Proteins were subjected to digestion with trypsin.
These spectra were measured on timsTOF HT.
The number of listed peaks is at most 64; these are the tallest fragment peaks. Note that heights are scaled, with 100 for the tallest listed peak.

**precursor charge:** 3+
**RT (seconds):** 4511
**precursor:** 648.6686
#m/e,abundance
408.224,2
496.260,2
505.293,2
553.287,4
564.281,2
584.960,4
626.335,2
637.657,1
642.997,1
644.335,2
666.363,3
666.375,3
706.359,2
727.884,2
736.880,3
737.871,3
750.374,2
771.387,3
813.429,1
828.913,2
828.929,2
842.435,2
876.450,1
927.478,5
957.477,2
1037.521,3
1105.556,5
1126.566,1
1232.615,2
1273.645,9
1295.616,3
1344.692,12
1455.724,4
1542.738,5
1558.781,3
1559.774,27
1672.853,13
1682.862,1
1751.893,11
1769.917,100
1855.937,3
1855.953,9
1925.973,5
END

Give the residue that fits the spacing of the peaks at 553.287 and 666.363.
Measured gap 113.076 versus residue mass 113.084: a match to leucine or isoleucine (L/I).

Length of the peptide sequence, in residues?
The peptide has 18 residues.

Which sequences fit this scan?
SSPLSQAFAQNFLGHSPR
Match probability: 99%
Alternative assignments: none

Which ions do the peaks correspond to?
y16 1769.917 | y14 1559.774 | y15 1672.853 | y12 1344.692 | y16-H2O 1751.893 | y11 1273.645 | y14-NH3 1542.738 | y8 927.478 | y5 553.287 | y13-NH3 1455.724 | y14-H2O++ 771.387 | y9-H2O 1037.521 | y13++ 736.880 | y6 666.363 | y4 496.260 | y16-H2O++ 876.450 | prec-NH3+++ 642.997 | y7 813.429 | y10 1126.566

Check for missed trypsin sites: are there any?
Zero.

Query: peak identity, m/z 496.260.
The ion y4 gives the peak at m/z 496.260; it corresponds to the last 4 residues (HSPR), charge 1+.